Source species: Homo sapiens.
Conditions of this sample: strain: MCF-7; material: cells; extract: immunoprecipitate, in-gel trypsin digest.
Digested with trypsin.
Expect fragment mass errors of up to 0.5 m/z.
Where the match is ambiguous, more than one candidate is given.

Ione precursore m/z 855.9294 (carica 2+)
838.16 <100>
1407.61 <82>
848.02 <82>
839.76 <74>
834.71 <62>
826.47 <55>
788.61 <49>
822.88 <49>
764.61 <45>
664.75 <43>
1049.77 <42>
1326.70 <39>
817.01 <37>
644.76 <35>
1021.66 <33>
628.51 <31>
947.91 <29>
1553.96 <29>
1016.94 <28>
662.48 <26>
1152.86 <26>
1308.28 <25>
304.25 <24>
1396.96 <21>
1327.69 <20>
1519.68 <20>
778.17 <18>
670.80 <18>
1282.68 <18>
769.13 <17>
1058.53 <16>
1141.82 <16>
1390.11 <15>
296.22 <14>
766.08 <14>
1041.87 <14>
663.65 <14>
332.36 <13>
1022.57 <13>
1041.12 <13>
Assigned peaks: {"1407.61": "b12", "764.61": "b6", "1049.77": "b9", "1326.70": "y11", "662.48": "y5", "304.25": "y2", "1327.69": "y11 isotope", "1519.68": "b13-NH3", "778.17": "y13++", "769.13": "b13++ or y13-H2O++", "1058.53": "y9-NH3", "663.65": "y5 isotope"}
Peptide: RVEHNQVGEKTEER
Conf.: 99%
Mods: none
Molecular formula: C69H115N25O26
Monoisotopic mass: 1709.8445 Da
Explained intensity: 28%
Bond coverage: 5 of 13
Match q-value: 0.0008
Species: Homo sapiens
Precursor neutral mass: 1709.844 Da
Order taken from the database: V2-E3, H4-Q6, V7-E9, K10-E12, E13-R14